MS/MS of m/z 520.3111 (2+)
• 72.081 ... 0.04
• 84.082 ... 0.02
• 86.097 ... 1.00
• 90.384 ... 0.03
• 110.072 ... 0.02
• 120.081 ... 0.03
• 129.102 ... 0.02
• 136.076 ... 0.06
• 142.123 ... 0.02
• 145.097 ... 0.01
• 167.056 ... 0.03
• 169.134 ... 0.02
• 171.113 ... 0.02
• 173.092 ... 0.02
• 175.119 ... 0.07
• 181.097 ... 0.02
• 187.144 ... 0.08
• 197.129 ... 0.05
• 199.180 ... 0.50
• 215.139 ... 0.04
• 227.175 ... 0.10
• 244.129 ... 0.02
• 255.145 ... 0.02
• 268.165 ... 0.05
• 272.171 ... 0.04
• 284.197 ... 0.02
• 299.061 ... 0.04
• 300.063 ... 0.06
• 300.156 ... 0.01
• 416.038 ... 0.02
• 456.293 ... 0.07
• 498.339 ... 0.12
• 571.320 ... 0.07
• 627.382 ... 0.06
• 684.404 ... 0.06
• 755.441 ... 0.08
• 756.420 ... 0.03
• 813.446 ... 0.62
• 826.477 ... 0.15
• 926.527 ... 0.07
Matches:
* IIGEEPLLR (99%)
Chemical formula: C47H82N12O14
Theoretical neutral mass: 1038.6073 Da
Explained intensity: 69%
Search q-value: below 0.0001
Taxon: Paracoccus denitrificans
Neutral mass: 1038.608 Da
Stretches of unproven order: P6-L8
Identified fragments:
y1 175.119
y4 498.339
y5 627.382
y6 756.420
y7 813.446
y8 926.527
b2 227.175
b3 284.197
a2 199.180
internal IG 171.113
internal IGE 300.156
Imm-L/I 86.097

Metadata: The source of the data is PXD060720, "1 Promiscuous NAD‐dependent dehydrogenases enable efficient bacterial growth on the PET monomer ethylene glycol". The biological source of the sample is Paracoccus denitrificans SD1. Sample conditions: material: cells. Proteolytic enzyme: trypsin. Precursors were fragmented using HCD; instrument: Orbitrap Exploris 480.